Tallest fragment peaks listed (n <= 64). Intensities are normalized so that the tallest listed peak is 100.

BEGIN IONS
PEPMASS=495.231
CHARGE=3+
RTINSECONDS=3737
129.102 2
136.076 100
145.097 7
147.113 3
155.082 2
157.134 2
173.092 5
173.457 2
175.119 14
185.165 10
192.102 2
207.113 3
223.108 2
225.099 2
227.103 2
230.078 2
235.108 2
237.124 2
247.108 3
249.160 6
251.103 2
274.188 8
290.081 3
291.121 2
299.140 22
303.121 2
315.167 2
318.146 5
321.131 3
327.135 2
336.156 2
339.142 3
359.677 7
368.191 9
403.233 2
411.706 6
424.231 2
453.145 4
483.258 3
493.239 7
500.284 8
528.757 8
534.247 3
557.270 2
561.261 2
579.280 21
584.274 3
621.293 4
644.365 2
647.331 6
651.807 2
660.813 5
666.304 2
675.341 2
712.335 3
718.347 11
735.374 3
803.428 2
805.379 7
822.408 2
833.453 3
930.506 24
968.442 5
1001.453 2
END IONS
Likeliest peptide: YYTAYSPC(cam)FRR
How sure: confident, 99%
Lower-ranked matches: none close
Chemical formula: C68H94N18O18S; Theoretical neutral mass: 1482.6714 Da; Explained intensity: 66%; Backbone bonds with an ion: 7 of 10; Protein match: Serine--tRNA ligase (serS, Q8RH11); Protein positions: 251-261; Observed mass: 1482.671 Da; Order not fixed by the main ion series: P7-R10
Assigned peaks: 136.08 [immonium Y], 299.14 [a2+], 579.28 [y9++], 175.12 [y1+], 718.35 [y5-NH3+], 368.19 [y5++], 528.76 [y8++], 805.38 [y6-NH3+], 493.24 [y7++], 145.10 [internal-TA-CO], 359.68 [y5-NH3++], 411.71 [y6++], 968.44 [y7-NH3+], 318.15 [internal-YTA-H2O], 173.09 [internal-TA], 660.81 [y10++], 621.29 [y4-NH3+], 735.37 [y5+], 207.11 [internal-AY-CO], 327.14 [b2+], 561.26 [internal-PC(cam)FR], 651.81 [y10-H2O++], 251.10 [internal-YS], 822.41 [y6+], 223.11 [internal-YS-CO], 235.11 [internal-AY], 155.08 [internal-TA-H2O], 336.16 [internal-YTA]
Probable co-eluting peptide: VINSHPGYIPEVR, charge 3, m/z 494.27; its peaks: 274.19 [y2+], 403.23 [y3+], 500.28 [y4+], 833.45 [y7+], 930.51 [y8+]

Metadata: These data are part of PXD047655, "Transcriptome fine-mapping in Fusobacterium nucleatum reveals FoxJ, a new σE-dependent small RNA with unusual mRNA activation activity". Organism of origin: Fusobacterium nucleatum subsp. nucleatum ATCC 23726. Conditions of this sample: strain: ATCC 23726; material: cells; genome: NZ_CP028109.1. Digestion of the proteins employed trypsin. Spectra were recorded on Orbitrap Fusion using HCD fragmentation.